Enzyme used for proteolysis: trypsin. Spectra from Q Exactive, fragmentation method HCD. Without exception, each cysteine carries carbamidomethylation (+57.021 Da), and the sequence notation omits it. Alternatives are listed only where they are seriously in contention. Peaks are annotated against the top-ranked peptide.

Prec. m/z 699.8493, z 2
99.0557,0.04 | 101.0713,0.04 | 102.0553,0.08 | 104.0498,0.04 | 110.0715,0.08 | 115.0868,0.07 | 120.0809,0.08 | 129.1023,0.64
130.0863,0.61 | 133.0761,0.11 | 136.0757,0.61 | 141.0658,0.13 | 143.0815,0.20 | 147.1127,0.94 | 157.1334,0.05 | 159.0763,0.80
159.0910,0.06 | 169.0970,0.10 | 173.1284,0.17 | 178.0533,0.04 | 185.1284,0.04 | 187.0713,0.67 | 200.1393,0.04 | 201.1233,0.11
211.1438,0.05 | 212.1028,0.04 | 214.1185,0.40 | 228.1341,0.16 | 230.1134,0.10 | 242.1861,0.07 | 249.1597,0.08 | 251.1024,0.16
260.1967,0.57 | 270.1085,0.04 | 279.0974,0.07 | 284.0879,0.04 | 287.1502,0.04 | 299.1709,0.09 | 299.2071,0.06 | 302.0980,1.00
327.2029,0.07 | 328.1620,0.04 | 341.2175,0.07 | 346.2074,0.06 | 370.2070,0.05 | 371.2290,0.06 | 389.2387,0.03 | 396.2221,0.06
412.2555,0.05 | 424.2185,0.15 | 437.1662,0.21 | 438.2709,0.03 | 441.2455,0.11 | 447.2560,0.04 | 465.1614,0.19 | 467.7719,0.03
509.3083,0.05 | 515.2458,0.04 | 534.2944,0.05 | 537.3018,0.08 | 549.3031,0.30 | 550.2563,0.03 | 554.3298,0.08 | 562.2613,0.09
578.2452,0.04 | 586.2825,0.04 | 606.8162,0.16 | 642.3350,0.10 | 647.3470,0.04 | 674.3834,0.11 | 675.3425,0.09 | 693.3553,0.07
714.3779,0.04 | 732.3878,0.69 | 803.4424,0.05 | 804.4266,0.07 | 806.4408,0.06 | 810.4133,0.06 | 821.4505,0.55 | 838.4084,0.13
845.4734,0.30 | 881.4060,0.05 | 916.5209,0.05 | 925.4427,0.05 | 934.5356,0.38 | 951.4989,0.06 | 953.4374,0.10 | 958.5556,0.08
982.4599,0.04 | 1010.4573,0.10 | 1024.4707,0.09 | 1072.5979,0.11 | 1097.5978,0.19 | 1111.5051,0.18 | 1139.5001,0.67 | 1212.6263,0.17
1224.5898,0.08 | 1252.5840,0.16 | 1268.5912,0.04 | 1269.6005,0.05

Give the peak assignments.
y1 +K 147.1127
y2 +I 260.1967
y3 +E 389.2387
y5 +RE 674.3834
y6 +F 821.4505
y7 +I 934.5356
y7^2+ 467.7719
y8 +Y 1097.5978
y8^2+ 549.3031
y9 +D 1212.6263
y9^2+ 606.8162
y10^2+ +A 642.3350
b2 +DA 187.0713
b3 +D 302.0980
b4 +Y 465.1614
b5 +I 578.2452
b8 +FRE 1010.4573
b9 +E 1139.5001
b10 +I 1252.5840
y1-18 129.1023
y1-17 130.0863
y2-18 242.1861
y3-18 371.2290
y6-18 803.4424
y6-17 804.4266
y7-18 916.5209
b3-18 284.0879
a2 159.0763
a4 437.1662
a8 982.4599
a9 1111.5051
a10 1224.5898
DY-28 internal 251.1024
DY internal 279.0974
FREE internal 562.2613
immonium E 102.0553
immonium F 120.0809
immonium Y 136.0757

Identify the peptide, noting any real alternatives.
DADYIFREEIK
Probability correct: 0.99
Probable second peptide in the scan: AAALNIIPTSTGAAK/2 at m/z 699.90, with b2 143.0815, b3 214.1185, b4 327.2029, y4 346.2074, b5 441.2455, y5 447.2560, b6 554.3298, y8 732.3878, y9 845.4734, y10 958.5556, y11 1072.5979